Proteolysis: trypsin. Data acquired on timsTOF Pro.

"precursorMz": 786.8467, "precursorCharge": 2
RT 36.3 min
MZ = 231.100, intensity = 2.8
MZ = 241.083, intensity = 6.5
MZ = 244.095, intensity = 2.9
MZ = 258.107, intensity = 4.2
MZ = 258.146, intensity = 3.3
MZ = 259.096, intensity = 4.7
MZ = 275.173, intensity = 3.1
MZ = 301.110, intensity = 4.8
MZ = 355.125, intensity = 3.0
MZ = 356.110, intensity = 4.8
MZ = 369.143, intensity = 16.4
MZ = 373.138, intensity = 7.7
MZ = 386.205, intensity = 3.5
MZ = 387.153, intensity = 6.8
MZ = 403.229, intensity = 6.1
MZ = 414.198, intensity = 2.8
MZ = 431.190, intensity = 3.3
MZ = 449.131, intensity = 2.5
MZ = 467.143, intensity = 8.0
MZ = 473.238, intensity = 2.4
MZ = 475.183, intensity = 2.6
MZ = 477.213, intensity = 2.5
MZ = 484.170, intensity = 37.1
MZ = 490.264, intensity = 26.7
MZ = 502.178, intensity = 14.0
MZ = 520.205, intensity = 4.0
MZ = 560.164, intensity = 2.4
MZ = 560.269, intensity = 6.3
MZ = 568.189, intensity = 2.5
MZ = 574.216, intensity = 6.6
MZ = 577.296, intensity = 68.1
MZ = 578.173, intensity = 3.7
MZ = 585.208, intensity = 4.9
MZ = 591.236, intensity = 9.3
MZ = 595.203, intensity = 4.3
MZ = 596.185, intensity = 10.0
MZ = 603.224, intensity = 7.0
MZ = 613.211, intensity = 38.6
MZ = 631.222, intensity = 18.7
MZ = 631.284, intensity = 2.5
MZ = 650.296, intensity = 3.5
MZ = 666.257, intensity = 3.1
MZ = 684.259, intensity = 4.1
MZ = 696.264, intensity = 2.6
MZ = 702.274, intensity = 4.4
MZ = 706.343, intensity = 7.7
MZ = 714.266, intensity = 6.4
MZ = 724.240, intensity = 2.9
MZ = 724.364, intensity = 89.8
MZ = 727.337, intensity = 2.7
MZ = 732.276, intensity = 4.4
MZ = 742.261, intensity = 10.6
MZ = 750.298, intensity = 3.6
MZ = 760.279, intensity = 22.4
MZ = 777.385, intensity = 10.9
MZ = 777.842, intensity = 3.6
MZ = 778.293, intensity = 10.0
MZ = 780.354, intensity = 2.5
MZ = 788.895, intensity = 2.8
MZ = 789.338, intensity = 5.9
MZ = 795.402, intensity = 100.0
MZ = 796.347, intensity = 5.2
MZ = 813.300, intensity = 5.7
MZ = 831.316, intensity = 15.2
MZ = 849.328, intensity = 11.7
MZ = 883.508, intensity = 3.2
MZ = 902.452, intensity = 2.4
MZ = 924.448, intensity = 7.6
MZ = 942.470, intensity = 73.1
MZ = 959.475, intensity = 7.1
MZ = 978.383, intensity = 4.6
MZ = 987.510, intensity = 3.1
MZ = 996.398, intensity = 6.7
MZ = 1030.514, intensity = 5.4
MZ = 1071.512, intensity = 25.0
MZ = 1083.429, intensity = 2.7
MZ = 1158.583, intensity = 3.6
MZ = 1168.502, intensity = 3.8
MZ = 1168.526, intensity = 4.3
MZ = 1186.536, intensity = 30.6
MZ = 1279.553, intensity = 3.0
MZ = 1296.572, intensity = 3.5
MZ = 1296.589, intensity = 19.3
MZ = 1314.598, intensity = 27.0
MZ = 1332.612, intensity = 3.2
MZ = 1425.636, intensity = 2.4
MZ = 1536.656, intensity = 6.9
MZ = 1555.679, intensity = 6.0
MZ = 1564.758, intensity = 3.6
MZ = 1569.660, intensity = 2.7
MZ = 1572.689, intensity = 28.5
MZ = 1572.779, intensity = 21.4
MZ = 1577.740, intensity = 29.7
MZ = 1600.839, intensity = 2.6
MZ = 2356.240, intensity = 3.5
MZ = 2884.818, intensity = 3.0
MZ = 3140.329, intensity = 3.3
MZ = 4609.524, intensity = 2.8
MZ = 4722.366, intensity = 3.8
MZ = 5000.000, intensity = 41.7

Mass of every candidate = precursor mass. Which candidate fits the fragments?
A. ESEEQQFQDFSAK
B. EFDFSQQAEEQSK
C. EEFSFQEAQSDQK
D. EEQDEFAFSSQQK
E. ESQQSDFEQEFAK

D (EEQDEFAFSSQQK). Matched b and y ion counts: 1 for A, 1 for B, 3 for C, 18 for D and 0 for E.

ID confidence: confident, 99%
Fragment annotation: 231.100 [a2]; 241.083 [b2-H2O]; 244.095 [int. QD]; 258.107 [int. EQ]; 258.146 [y2-NH3]; 259.096 [b2]; 275.173 [y2]; 355.125 [int. EQD-H2O]; 369.143 [b3-H2O]; 373.138 [int. EQD]; 386.205 [y3-NH3]; 387.153 [b3]; 403.229 [y3]; 431.190 [int. SSQQ]; 473.238 [y4-NH3]; 484.170 [b4-H2O]; 490.264 [y4]; 502.178 [b4]; 520.205 [int. QDEF]; 560.269 [y5-NH3]; 577.296 [y5]; 603.224 [a5]; 613.211 [b5-H2O]; 631.222 [b5]; 724.364 [y6]; 750.298 [a6]; 760.279 [b6-H2O]; 777.385 [y7-H2O]; 777.842 [precursor-H2O++]; 778.293 [b6]; 795.402 [y7]; 831.316 [b7-H2O]; 849.328 [b7]; 942.470 [y8]; 978.383 [b8-H2O]; 996.398 [b8]; 1071.512 [y9]; 1083.429 [b9]; 1168.526 [y10-H2O]; 1186.536 [y10]; 1296.589 [y11-H2O]; 1314.598 [y11]; 1425.636 [y12-H2O]; 1572.689 [precursor]